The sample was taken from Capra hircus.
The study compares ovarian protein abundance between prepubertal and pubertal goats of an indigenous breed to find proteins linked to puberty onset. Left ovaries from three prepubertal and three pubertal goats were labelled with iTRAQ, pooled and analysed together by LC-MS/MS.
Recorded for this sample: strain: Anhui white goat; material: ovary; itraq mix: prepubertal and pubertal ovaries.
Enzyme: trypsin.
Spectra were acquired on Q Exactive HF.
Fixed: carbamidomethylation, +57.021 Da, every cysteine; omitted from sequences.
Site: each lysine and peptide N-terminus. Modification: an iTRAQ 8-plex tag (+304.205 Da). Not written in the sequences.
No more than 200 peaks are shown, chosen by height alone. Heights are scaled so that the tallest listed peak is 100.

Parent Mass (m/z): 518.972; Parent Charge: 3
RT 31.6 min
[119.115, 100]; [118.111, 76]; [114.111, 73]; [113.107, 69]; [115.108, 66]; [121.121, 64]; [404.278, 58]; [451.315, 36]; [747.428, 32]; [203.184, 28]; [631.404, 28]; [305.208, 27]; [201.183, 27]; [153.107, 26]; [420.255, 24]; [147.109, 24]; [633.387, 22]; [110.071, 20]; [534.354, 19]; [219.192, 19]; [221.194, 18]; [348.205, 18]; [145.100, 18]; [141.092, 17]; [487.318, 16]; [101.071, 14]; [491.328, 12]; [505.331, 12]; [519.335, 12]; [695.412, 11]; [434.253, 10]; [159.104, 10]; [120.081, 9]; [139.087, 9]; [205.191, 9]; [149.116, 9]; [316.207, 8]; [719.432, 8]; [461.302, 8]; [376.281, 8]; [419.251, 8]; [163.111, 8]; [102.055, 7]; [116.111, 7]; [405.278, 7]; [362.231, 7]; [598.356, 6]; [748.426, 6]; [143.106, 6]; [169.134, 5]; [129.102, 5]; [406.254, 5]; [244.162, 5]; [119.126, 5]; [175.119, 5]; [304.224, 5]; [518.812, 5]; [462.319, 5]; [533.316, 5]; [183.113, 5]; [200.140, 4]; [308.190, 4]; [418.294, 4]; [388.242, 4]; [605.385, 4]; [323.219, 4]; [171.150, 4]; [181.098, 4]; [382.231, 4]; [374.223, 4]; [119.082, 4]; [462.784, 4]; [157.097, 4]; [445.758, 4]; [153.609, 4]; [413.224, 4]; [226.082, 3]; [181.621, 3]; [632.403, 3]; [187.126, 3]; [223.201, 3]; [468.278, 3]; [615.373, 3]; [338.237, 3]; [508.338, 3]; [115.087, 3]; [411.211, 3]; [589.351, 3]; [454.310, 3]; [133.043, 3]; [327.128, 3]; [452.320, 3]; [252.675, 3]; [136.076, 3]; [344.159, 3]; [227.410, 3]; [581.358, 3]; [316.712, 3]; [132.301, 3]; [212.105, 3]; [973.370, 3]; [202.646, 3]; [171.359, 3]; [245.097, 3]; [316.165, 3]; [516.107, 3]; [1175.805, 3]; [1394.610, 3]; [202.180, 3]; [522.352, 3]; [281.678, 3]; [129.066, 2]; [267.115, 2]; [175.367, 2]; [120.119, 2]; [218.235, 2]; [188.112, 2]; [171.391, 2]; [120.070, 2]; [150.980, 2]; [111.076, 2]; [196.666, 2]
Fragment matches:
451.315  y1
598.356  y2
695.412  y3
348.205  y3 2+
404.278  b1
505.331  b2
633.387  b3
747.428  b4
534.354  y2-CH4SO
631.404  y3-CH4SO
316.207  y3-CH4SO 2+
487.318  b2-H2O
615.373  b3-H2O
376.281  a1
605.385  a3
719.432  a4
101.071  imm. Q
113.107  reporter ion
114.111  reporter ion
115.108  reporter ion
116.111  reporter ion
118.111  reporter ion
119.115  reporter ion
120.119  reporter ion
121.121  reporter ion
316.712  y3-CH4SO 2+ isotope
405.278  b1 isotope
452.320  y1 isotope
632.403  y3-CH4SO isotope
748.426  b4 isotope
Peptide call: VTQNLPM(+15.99)K (99%)
Modified residues: oxidation on M7
Formula: C54[13C]14H119N17[15N]2O19S
Theoretical neutral mass: 1553.9061 Da
Explained intensity: 57%
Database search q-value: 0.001
Precursor neutral mass: 1553.894 Da